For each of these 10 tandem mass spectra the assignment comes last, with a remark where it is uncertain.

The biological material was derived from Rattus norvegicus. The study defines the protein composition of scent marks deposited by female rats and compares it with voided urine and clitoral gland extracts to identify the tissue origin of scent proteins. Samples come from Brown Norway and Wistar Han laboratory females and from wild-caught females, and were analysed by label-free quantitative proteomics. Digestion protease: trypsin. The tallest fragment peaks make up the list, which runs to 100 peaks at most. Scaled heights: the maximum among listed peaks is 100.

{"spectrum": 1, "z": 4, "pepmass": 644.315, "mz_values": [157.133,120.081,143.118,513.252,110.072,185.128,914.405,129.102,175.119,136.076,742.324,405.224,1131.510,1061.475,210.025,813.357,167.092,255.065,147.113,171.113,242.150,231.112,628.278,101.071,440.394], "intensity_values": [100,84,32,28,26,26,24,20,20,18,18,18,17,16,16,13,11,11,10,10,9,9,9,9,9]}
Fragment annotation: 175.119 y1 +R; 513.252 y4 +SGH[Carbamidomethyl]; 628.278 y5 +D; 742.324 y6 +N; 813.357 y7 +A; 914.405 y8 +T; 1061.475 y9 +F; 185.128 b2 +AL; 242.150 b3 +G; 157.133 a2; 143.118 internal LG-CO; 171.113 internal LG; 110.072 immonium H; 120.081 immonium F; 136.076 immonium Y
Assignment: ALGISPFHEYAEVVFTANDSGH[Carbamidomethyl]R, probability 0.40
Precursor neutral mass: 2573.231 Da

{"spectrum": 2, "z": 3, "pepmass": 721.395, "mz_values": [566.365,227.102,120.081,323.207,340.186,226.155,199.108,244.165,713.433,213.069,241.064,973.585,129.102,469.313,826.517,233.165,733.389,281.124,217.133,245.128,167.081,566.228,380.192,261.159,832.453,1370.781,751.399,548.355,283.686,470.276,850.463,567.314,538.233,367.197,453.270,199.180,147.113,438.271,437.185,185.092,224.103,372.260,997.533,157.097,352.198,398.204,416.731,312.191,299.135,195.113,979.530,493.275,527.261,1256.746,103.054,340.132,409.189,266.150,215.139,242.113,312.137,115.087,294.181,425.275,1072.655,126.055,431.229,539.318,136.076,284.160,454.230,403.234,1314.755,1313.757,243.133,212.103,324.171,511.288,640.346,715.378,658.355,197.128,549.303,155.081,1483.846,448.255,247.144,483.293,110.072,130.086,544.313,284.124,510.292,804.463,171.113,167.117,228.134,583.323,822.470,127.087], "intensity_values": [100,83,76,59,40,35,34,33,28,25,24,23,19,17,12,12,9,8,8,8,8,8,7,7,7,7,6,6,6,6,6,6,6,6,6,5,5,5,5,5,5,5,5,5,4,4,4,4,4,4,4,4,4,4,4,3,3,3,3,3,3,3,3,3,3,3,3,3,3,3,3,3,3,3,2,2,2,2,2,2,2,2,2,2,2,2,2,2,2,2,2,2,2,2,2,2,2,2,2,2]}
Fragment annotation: 147.113 y1 +K; 244.165 y2 +P; 372.260 y3 +K; 469.313 y4 +P; 566.365 y5 +P; 283.686 y5 2+; 713.433 y6 +F; 826.517 y7 +I; 973.585 y8 +F; 1072.655 y9 +V; 1256.746 y11 +PS; 1313.757 y12 +G; 1370.781 y13 +G; 241.064 b2 +C[Pyro-carbamidomethyl]P; 340.132 b3 +V; 437.185 b4 +P; 566.228 b5 +E; 129.102 y1-H2O; 130.086 y1-NH3; 226.155 y2-H2O; 213.069 a2; 312.137 a3; 409.189 a4; 538.233 a5; 127.087 internal GP-CO; 155.081 internal GP; 157.097 internal PS-CO; 167.081 internal PS-H2O; 167.117 internal PP-CO; 171.113 internal LG; 185.092 internal PS; 195.113 internal PP; 197.128 internal PV; 199.108 internal PE-CO; 212.103 internal GGP; 215.139 internal EL-CO; 217.133 internal FP-CO; 224.103 internal GPS-H2O; 227.102 internal PE; 228.134 internal LGG; 233.165 internal FI-CO; 242.113 internal GPS; 243.133 internal EL; 245.128 internal FP; 247.144 internal VF; 261.159 internal FI; 266.150 internal PSV-H2O; 284.160 internal PSV; 294.181 internal PVP; 299.135 internal GGPS; 323.207 internal PPK; 340.186 internal PEL; 431.229 internal PSVF; 453.270 internal PELL; 470.276 internal FPPK; 510.292 internal PELLG; 544.313 internal PSVFI; 567.314 internal PELLGG; 120.081 immonium F; 1314.755 y12 13C
Assignment: C[Pyro-carbamidomethyl]PVPELLGGPSVFIFPPKPK, probability 0.75
Precursor neutral mass: 2161.163 Da

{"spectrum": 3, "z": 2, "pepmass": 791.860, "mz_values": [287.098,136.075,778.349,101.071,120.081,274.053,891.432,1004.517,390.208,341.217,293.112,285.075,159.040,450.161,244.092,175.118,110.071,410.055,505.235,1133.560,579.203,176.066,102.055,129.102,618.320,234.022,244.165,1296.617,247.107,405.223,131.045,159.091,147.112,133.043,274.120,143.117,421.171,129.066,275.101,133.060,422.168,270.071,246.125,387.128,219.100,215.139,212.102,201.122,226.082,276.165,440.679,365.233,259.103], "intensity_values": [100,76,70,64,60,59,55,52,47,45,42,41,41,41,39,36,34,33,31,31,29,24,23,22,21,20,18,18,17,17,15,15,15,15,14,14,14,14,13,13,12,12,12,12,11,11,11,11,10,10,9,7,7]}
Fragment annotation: 175.118 y1 +R; 276.165 y2 +T; 390.208 y3 +N; 505.235 y4 +D; 618.320 y5 +L; 778.349 y6 +C[Carbamidomethyl]; 891.432 y7 +L; 1004.517 y8 +L; 1133.560 y9 +E; 1296.617 y10 +Y; 159.040 b1 +[Carbamyl]-D; 287.098 b2 +Q; 450.161 b3 +Y; 579.203 b4 +E; 270.071 b2-NH3; 131.045 a1; 259.103 a2; 422.168 a3; 246.125 internal LC[Carbamidomethyl]-CO; 274.120 internal LC[Carbamidomethyl]; 275.101 internal YE-H2O; 293.112 internal YE; 421.171 internal QYE; 101.071 immonium Q; 102.055 immonium E; 133.043 immonium C(cam); 136.075 immonium Y
Assignment: [Carbamyl]-DQYELLC[Carbamidomethyl]LDNTR, probability 0.90
Modified residues: carbamylation on the N-terminus and carbamidomethylation on C7
Monoisotopic mass: 1581.7093 Da
Bond coverage: 11 of 11
Precursor neutral mass: 1581.705 Da
Stretches of unproven order: none

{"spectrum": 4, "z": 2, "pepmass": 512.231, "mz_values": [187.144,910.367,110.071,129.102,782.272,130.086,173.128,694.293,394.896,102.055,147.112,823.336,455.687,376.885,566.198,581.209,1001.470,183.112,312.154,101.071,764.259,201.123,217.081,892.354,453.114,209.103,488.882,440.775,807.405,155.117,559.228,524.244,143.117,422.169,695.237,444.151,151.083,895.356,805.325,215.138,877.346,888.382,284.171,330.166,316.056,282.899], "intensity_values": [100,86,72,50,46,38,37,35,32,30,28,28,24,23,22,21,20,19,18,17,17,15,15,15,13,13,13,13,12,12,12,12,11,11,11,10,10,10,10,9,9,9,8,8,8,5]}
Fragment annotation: 147.112 y1 +K; 444.151 y3 +C[Carbamidomethyl]D[Cation:Na]; 581.209 y4 +H; 694.293 y5 +L; 823.336 y6 +E; 910.367 y7 +S; 455.687 y7 2+; 201.123 b2 +LS; 330.166 b3 +E; 877.346 b7; 129.102 y1-H2O; 130.086 y1-NH3; 805.325 y6-H2O; 892.354 y7-H2O; 183.112 b2-H2O; 312.154 b3-H2O; 173.128 a2; 217.081 internal SE; 102.055 immonium E; 110.071 immonium H
Assignment: LSELHC[Carbamidomethyl]DK, carrying a sodium ion in place of a proton (+21.982 Da) at an undetermined site, probability 0.90
Precursor neutral mass: 1022.447 Da

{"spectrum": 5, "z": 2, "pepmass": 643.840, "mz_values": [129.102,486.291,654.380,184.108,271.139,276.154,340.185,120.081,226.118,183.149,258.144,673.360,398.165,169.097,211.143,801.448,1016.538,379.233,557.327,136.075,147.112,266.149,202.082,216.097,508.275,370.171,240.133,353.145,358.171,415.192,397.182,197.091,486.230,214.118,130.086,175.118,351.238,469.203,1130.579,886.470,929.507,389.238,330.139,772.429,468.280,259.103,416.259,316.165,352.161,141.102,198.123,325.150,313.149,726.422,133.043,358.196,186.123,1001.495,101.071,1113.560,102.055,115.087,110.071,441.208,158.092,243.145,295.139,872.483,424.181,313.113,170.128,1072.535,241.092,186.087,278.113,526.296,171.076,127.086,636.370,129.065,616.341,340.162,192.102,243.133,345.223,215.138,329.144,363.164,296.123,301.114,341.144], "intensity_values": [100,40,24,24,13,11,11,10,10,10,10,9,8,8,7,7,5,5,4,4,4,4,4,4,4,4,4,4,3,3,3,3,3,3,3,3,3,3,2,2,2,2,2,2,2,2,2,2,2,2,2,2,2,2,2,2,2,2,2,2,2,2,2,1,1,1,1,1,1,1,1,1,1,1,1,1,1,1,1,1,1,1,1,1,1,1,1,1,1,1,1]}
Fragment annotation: 147.112 y1 +K; 276.154 y2 +E; 389.238 y3 +I; 486.291 y4 +P; 557.327 y5 +A; 654.380 y6 +P; 801.448 y7 +F; 872.483 y8 +A; 929.507 y9 +G; 1016.538 y10 +S; 1130.579 y11 +N; 271.139 b2 +[Carbamidomethyl]-VN; 358.171 b3 +S; 415.192 b4 +G; 486.230 b5 +A; 130.086 y1-NH3; 258.144 y2-H2O; 468.280 y4-H2O; 636.370 y6-H2O; 1113.560 y11-NH3; 340.162 b3-H2O; 341.144 b3-NH3; 397.182 b4-H2O; 398.165 b4-NH3; 469.203 b5-NH3; 129.102 a1; 243.145 a2; 101.071 internal GA-CO; 129.065 internal GA; 141.102 internal PA-CO; 169.097 internal PA; 183.149 internal PI-CO; 202.082 internal NS; 211.143 internal PI; 215.138 internal IE-CO; 216.097 internal SGA; 241.092 internal NSG-H2O; 243.133 internal IE; 259.103 internal NSG; 266.149 internal PAP; 316.165 internal AFP; 330.139 internal NSGA; 340.185 internal PIE; 363.164 internal SGAF; 379.233 internal PAPI; 508.275 internal PAPIE; 102.055 immonium E; 120.081 immonium F
Assignment: [Carbamidomethyl]-VNSGAFPAPIEK, probability 0.90
Modified residues: carbamidomethylation on the N-terminus
Monoisotopic mass: 1285.6667 Da
Bond coverage: 11 of 11
Precursor neutral mass: 1285.665 Da
Stretches of unproven order: none

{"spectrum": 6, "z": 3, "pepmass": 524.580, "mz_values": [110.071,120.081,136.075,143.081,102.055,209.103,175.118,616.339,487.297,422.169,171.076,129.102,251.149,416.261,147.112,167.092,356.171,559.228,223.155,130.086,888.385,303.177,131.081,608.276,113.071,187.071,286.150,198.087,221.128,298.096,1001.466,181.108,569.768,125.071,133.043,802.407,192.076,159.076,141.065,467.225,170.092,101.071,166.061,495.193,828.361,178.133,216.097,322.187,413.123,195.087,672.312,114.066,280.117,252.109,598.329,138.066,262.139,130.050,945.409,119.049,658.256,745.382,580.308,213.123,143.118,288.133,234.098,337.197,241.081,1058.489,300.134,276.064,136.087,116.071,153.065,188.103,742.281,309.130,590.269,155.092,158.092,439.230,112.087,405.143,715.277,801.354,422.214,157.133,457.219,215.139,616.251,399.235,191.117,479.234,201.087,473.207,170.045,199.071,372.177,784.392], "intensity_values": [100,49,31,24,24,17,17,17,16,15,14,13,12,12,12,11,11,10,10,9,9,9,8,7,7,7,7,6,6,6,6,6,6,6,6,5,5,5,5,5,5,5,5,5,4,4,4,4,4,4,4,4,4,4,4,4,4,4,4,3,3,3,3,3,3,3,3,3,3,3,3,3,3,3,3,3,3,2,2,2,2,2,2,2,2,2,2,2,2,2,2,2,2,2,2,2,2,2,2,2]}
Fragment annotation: 147.112 y1 +K; 262.139 y2 +D; 422.169 y3 +C[Carbamidomethyl]; 559.228 y4 +H; 280.117 y4 2+; 672.312 y5 +L; 801.354 y6 +E; 888.385 y7 +S; 1001.466 y8 +L; 569.768 y9 2+ +H; 216.097 b2 +[Carbamidomethyl]-GT; 129.102 y1-H2O; 130.086 y1-NH3; 405.143 y3-NH3; 198.087 b2-H2O; 188.103 a2; 322.187 internal AHL; 356.171 internal FAH; 413.123 internal HC[Carbamidomethyl]D; 457.219 internal TFAH; 467.225 internal HLSE; 102.055 immonium E; 110.071 immonium H; 120.081 immonium F; 133.043 immonium C(cam)
Assignment: [Carbamidomethyl]-GTFAHLSELHC[Carbamidomethyl]DK, probability 0.70
Precursor neutral mass: 1570.718 Da

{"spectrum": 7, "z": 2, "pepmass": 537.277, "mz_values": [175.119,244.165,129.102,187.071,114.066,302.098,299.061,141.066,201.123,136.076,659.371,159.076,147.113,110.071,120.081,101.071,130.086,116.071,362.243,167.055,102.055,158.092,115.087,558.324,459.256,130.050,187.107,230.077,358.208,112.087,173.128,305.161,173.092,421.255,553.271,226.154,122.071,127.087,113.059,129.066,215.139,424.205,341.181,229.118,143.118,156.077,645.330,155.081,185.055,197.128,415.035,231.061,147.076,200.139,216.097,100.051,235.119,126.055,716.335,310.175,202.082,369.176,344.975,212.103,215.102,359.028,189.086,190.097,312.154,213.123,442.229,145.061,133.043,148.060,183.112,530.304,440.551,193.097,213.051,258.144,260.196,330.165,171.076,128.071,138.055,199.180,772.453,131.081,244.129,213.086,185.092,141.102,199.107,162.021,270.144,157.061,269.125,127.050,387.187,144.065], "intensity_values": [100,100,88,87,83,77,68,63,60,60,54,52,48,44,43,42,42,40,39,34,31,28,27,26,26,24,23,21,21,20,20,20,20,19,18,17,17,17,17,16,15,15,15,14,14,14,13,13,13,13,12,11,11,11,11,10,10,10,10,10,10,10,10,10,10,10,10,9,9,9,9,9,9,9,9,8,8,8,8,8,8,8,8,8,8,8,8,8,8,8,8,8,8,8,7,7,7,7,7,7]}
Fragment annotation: 147.113 y1 +K; 244.165 y2 +P; 358.208 y3 +N; 459.256 y4 +T; 558.324 y5 +V; 659.371 y6 +T; 772.453 y7 +L; 187.071 b2 +AD; 302.098 b3 +D; 129.102 y1-H2O; 130.086 y1-NH3; 226.154 y2-H2O; 341.181 y3-NH3; 442.229 y4-NH3; 159.076 a2; 312.154 internal DLT-H2O; 330.165 internal DLT
Assignment: ADDLTVTNPK, probability 0.99
Modified residues: none
Monoisotopic mass: 1072.5401 Da
Bond coverage: 8 of 9
Precursor neutral mass: 1072.539 Da
Cleavage: one end was not made by the enzyme
Stretches of unproven order: A1-D2

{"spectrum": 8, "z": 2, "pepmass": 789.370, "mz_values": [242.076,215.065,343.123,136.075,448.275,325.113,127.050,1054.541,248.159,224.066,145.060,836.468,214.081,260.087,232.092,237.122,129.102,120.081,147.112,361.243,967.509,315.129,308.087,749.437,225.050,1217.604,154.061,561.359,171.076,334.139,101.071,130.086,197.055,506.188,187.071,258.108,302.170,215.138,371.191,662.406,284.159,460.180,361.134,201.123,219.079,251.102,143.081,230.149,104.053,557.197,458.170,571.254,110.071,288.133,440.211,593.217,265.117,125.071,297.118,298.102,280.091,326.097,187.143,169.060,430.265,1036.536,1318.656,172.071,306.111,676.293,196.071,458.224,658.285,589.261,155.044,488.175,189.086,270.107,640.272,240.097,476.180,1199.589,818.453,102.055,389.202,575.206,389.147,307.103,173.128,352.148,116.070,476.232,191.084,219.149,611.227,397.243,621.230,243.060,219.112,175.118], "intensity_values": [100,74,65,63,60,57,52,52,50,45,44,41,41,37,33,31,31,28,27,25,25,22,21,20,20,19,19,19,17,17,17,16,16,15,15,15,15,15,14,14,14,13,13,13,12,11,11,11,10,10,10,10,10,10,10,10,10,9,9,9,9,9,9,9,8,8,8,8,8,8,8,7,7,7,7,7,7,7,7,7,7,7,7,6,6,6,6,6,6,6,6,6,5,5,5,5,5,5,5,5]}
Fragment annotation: 147.112 y1 +K; 248.159 y2 +T; 361.243 y3 +L; 448.275 y4 +S; 561.359 y5 +L; 662.406 y6 +T; 749.437 y7 +S; 836.468 y8 +S; 967.509 y9 +M; 1054.541 y10 +S; 1217.604 y11 +Y; 1318.656 y12 +T; 260.087 b2 +[Carbamidomethyl]-DS; 361.134 b3 +T; 611.227 b5 +YS; 129.102 y1-H2O; 130.086 y1-NH3; 230.149 y2-H2O; 430.265 y4-H2O; 818.453 y8-H2O; 1036.536 y10-H2O; 1199.589 y11-H2O; 242.076 b2-H2O; 343.123 b3-H2O; 506.188 b4-H2O; 593.217 b5-H2O; 145.060 a1; 232.092 a2; 171.076 internal ST-H2O; 173.128 internal LS-CO; 187.143 internal TL-CO; 189.086 internal ST; 191.084 internal SM-CO; 201.123 internal LS; 215.138 internal TL; 219.079 internal SM; 237.122 internal TY-CO; 251.102 internal YS; 265.117 internal TY; 284.159 internal STL-H2O; 302.170 internal STL; 306.111 internal SMS; 334.139 internal STY-H2O; 352.148 internal STY; 389.202 internal SSTL; 104.053 immonium M; 136.075 immonium Y
Assignment: [Carbamidomethyl]-DSTYSMSSTLSLTK, probability 0.70
Precursor neutral mass: 1576.725 Da

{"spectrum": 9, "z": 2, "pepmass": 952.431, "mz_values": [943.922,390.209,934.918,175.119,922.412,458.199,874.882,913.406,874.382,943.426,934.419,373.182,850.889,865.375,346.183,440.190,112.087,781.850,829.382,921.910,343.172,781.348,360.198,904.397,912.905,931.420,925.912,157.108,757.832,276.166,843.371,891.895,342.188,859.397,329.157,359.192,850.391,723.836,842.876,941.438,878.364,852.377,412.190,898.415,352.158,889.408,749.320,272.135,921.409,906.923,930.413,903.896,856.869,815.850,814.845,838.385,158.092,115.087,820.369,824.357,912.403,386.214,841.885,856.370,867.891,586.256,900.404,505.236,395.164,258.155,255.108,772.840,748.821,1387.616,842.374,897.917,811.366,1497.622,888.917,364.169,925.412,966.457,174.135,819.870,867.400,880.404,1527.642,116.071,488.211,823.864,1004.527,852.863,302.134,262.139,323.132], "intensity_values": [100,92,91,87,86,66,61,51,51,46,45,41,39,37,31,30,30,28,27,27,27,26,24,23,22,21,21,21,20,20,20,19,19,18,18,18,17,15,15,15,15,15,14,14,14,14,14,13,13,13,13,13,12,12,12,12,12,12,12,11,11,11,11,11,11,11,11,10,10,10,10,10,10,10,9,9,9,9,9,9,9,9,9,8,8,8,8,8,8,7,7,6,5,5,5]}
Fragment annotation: 175.119 y1 +R; 276.166 y2 +T; 390.209 y3 +N; 723.836 y11 2+; 781.348 y12 2+ +D; 859.397 y13 2+ +R; 343.172 b3 +ADR; 458.199 b4 +D; 586.256 b5 +Q; 749.320 b6 +Y; 878.364 b7 +E; 757.832 b12 2+; 814.845 b13 2+ +N; 865.375 b14 2+ +T; 157.108 y1-H2O; 158.092 y1-NH3; 258.155 y2-H2O; 373.182 y3-NH3; 505.236 y8-NH3 2+; 772.840 y12-NH3 2+; 850.391 y13-H2O 2+; 850.889 y13-NH3 2+; 440.190 b4-H2O; 1497.622 b12-NH3; 748.821 b12-H2O 2+; 856.370 b14-H2O 2+; 856.869 b14-NH3 2+; 943.426 prec-H2O 2+; 943.922 prec-NH3 2+; 272.135 internal DR; 112.087 immonium R-NH3; 781.850 y12 2+ 13C
Assignment: ADRDQYELLC[Carbamidomethyl]LDNTR with a sodium ion in place of a proton (+21.982 Da) (unlocalised), probability 0.90
Precursor neutral mass: 1902.847 Da

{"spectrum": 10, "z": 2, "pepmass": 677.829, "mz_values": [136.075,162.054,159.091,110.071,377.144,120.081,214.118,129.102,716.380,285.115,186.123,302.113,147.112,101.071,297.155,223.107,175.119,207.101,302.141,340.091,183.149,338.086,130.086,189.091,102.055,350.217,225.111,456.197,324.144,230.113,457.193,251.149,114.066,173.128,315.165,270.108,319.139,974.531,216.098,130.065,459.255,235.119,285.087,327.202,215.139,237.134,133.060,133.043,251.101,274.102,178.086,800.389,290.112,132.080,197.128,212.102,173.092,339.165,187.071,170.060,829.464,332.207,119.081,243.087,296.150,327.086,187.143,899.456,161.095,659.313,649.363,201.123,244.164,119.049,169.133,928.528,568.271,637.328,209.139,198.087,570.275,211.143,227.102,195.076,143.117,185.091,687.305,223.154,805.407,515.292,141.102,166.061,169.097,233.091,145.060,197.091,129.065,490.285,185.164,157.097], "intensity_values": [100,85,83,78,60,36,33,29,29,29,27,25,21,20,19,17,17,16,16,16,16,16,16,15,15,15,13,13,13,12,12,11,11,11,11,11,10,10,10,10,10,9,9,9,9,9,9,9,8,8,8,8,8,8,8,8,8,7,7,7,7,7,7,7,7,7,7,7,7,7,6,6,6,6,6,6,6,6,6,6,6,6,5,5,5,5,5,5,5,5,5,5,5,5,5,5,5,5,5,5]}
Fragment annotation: 133.060 y1 +N; 319.139 y2 +W; 456.197 y3 +H; 805.407 y6 +HLV; 251.101 b2 +YS; 687.305 b6; 800.389 b7 +L; 899.456 b8 +V; 302.113 y2-NH3; 233.091 b2-H2O; 290.112 b3-H2O; 223.107 a2; 659.313 a6; 274.102 internal SGE; 350.217 internal HLV; 102.055 immonium E; 110.071 immonium H; 136.075 immonium Y; 159.091 immonium W
Assignment: YSGELHLVHWN, probability 0.80
Precursor neutral mass: 1353.643 Da